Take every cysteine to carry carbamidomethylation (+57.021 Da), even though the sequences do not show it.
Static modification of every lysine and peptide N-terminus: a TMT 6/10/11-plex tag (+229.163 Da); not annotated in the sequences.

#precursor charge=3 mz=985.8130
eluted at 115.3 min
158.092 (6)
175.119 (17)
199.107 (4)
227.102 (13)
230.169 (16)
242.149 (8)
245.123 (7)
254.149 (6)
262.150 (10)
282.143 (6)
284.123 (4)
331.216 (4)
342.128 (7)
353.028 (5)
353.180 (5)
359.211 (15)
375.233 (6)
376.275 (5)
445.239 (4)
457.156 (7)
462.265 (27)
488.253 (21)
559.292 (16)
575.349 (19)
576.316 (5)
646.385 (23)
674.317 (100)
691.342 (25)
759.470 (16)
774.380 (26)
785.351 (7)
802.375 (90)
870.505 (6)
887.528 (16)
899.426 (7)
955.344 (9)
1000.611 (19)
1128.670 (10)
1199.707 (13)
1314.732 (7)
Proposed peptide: EEADQPPSCGPEDDAQLQLALSLSR (confidence 0.99)
Modified residues: only the fixed ones
Monoisotopic mass: 2954.4130 Da
Precursor mass error: +1.4 ppm
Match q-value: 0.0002
Taxon: Homo sapiens
Measured neutral mass: 2954.417 Da
Order not fixed by the main ion series: P7-D13
Explained peaks: y1-17 158.092, y1 175.119, internal PE-28 199.107, internal PE 227.102, tag ion 230.169, internal QL 242.149, y2-17 245.123, y2 262.150, internal PPS 282.143, internal GPE 284.123, a1 331.216, internal PED 342.128, b1 359.211, y3 375.233, y4-17 445.239, internal PEDD 457.156, y4 462.265, b2 488.253, b3 559.292, y5 575.349, y6 646.385, b4 674.317, y7 759.470, a5 774.380, b5-17 785.351, b5 802.375, y8-17 870.505, y8 887.528, b6 899.426, y9 1000.611, y10 1128.670, y11 1199.707, y12 1314.732

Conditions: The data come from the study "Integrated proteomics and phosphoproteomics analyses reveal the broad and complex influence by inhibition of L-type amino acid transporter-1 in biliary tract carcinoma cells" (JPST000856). The specimen is from Homo sapiens. The sample: strain: KKU-100; material: biliary tract cancer cells; extract: whole proteome. Digestion was done with trypsin. Which instrument? Q Exactive.